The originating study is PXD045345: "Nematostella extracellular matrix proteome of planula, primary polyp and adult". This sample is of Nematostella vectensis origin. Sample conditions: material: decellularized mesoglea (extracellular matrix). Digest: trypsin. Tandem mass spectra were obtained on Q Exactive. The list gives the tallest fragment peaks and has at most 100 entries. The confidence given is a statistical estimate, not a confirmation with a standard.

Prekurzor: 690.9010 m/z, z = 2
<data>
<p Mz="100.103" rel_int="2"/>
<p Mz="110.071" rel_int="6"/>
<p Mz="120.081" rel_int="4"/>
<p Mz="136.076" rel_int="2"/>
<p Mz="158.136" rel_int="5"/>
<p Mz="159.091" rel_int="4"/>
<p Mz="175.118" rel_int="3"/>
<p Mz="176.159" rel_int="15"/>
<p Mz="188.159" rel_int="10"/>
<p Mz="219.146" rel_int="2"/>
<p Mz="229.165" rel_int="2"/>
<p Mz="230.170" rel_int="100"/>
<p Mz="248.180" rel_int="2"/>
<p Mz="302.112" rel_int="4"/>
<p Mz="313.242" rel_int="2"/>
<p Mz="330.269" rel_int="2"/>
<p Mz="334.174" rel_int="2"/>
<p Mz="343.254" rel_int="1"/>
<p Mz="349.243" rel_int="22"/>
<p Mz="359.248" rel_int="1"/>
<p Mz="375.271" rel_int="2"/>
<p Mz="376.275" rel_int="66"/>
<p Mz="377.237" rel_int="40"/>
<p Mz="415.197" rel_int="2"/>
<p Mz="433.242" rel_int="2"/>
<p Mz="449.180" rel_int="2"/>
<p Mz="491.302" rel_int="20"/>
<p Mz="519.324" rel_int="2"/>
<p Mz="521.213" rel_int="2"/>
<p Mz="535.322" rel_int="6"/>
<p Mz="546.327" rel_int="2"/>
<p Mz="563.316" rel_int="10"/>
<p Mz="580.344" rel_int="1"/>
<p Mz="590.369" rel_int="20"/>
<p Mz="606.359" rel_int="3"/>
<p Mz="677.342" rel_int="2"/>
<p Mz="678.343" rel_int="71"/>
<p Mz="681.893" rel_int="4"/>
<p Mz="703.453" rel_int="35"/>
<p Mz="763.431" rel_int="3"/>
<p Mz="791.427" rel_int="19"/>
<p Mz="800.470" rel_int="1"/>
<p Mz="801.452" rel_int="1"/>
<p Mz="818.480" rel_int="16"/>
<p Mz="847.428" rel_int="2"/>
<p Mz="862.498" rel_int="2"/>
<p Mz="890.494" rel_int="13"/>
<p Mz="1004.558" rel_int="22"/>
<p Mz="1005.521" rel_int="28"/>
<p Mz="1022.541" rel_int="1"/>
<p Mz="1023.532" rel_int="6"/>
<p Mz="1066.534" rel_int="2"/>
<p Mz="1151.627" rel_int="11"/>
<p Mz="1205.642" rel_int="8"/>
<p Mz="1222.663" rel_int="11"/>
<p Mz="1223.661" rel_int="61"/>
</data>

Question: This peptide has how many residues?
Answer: The peptide is 7 residues long.

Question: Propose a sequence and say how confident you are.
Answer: [+229.1629]-FWDIVDK[+229.1629] (almost certain)

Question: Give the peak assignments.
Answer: 120.081 -> Imm-F; 159.091 -> Imm-W; 230.170 -> cleaved tag; 302.112 -> int. WD; 349.243 -> a1; 359.248 -> y1-17; 376.275 -> y1; 377.237 -> b1; 415.197 -> int. WDI; 491.302 -> y2; 535.322 -> a2; 563.316 -> b2; 590.369 -> y3; 678.343 -> b3; 681.893 -> precursor-18^2; 703.453 -> y4; 763.431 -> a4; 791.427 -> b4; 800.470 -> y5-18; 801.452 -> y5-17; 818.480 -> y5; 862.498 -> a5; 890.494 -> b5; 1004.558 -> y6; 1005.521 -> b6

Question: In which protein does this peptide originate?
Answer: acetate--CoA ligase (NEMVEDRAFT_v1g184779, A7S2B4), residues 380 to 386.

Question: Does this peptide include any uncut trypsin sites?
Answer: There are none.

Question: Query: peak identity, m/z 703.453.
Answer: The annotation at m/z 703.453 is y4, which stands for the last 4 residues (IVDK), charge 1+.